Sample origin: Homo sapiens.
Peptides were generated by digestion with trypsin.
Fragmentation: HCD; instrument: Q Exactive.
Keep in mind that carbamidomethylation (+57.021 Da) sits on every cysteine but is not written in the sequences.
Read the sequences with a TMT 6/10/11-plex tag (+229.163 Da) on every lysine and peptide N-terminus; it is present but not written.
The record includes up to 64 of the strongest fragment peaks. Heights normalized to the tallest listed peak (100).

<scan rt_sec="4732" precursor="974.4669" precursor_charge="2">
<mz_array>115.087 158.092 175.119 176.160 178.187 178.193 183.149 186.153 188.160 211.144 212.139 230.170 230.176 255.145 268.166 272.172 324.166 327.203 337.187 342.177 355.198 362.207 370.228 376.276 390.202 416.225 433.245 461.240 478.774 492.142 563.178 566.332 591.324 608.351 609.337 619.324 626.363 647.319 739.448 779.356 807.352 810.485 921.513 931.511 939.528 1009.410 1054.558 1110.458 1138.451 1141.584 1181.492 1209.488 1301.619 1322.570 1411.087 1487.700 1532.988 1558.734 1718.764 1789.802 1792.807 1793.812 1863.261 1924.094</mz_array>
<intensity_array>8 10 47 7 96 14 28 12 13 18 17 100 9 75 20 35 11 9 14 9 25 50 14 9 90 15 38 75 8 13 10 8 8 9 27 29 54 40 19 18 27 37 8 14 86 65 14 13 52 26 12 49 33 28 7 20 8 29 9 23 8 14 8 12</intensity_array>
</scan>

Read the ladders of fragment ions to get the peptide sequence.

The precursor ion at m/z 974.4669 carries charge 2+, so its neutral mass is 1946.919 Da.

y ladder from the C-terminus, baseline water + proton = 19.018:
y1 175.119: +156.101 = R
y2 272.172: +97.053 = P
y4 416.225: +144.053 = a gap consistent with G + S
y6 626.363: +210.138 = a gap consistent with L/I + P
y7 739.448: +113.085 = L/I
y8 810.485: +71.037 = A
y9 939.528: +129.043 = E
y10 1054.558: +115.030 = D
y11 1141.584: +87.026 = S
y12 1301.619: +160.035 = C(+57.02)
y13 1487.700: +186.081 = W
y14 1558.734: +71.034 = A
Taking the last y ion from MH+ leaves 389.19 = C(+57.02) with the terminal +229.16

b ions read from the N-terminal end; the starting point is a proton (1.007):
b1 390.202: +389.195 = C(+57.02) with the terminal +229.16
b2 461.240: +71.038 = A
b3 647.319: +186.079 = W
b4 807.352: +160.033 = C(+57.02)
b6 1009.410: +202.058 = a gap consistent with A + M, or D + S
b7 1138.451: +129.041 = E
b8 1209.488: +71.037 = A
b9 1322.570: +113.082 = L/I

Reading, N- to C-terminus: CAWCSDEAL[gap 210.138][gap 144.053]PR (unresolved stretches are given as masses). L = Leu or Ile.

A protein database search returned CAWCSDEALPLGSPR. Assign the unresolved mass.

The gap of 210.138 is PL, calculated 210.137.
The gap of 144.053 is GS, calculated 144.053.
Calculated mass 1946.918 Da; observed 1946.919 Da.

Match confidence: confident, 99%
Ions assigned: y1+ 175.119, y2+ 272.172, y4+ 416.225, y6+ 626.363, y7+ 739.448, y7++ 370.228, y8+ 810.485, y9+ 939.528, y10+ 1054.558, y11+ 1141.584, y12+ 1301.619, y13+ 1487.700, y14+ 1558.734, b1+ 390.202, b2+ 461.240, b3+ 647.319, b4+ 807.352, b6+ 1009.410, b7+ 1138.451, b8+ 1209.488, b9+ 1322.570, y1-NH3+ 158.092, y2-NH3+ 255.145, y3-NH3+ 342.177, y6-H2O+ 608.351, y6-NH3+ 609.337, y9-H2O+ 921.513, a1+ 362.207, a2+ 433.245, a3+ 619.324, a4+ 779.356, a7+ 1110.458, a8+ 1181.492, internal LP-CO 183.149, internal LP 211.144, internal PLG 268.166, internal PLGS 355.198, internal CSDE 492.142, whole tag 230.170